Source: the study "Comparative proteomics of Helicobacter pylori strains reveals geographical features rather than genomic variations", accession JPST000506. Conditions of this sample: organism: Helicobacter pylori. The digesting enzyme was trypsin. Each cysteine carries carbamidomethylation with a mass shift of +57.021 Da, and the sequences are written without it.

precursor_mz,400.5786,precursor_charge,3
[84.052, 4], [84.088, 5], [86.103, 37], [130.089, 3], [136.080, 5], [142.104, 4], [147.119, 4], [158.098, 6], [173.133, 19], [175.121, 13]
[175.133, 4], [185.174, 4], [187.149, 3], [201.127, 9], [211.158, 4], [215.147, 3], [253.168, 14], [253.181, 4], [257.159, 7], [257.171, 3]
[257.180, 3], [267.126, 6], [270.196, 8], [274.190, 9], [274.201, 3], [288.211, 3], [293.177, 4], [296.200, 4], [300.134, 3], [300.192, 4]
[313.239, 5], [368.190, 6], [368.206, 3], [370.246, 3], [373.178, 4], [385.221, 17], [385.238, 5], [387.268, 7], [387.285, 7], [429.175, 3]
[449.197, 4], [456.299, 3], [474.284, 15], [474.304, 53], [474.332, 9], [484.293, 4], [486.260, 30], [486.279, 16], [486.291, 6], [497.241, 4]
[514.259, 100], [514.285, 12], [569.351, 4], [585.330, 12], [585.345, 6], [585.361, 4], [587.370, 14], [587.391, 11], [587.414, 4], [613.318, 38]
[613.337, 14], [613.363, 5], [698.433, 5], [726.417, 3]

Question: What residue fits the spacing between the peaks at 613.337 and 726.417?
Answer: For a gap of 113.080, the match is leucine or isoleucine (L/I), with residue mass 113.084.

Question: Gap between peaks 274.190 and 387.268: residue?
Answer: The spacing of 113.078 matches leucine or isoleucine (L/I), whose residue mass is 113.084.

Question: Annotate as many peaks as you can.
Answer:
158.098 → y1-NH3
173.133 → LS-CO internal
175.121 → y1
201.127 → LS internal
253.168 → b2-NH3
257.159 → y2-NH3
270.196 → b2
274.190 → y2
300.192 → VLS internal
368.190 → b3-NH3
370.246 → y3-NH3
385.221 → b3
387.268 → y3
456.299 → y4-H2O
474.304 → y4
497.241 → b4-NH3
514.259 → b4
585.345 → a5
587.391 → y5
613.337 → b5
698.433 → a6
726.417 → b6

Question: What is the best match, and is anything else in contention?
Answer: LRDEVLSLVR, near certain, 99%

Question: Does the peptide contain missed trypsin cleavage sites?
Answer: Missed cleavages: 1; C-terminal to R2.

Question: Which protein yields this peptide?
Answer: Sensor histidine kinase CheAY (cheAY, O25153, Helicobacter pylori), residues 561 to 570.

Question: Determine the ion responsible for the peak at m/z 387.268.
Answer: m/z 387.268: y3, the last 3 residues (LVR), charge 1+.

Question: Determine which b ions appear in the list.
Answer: b2, b3, b4, b5 and b6.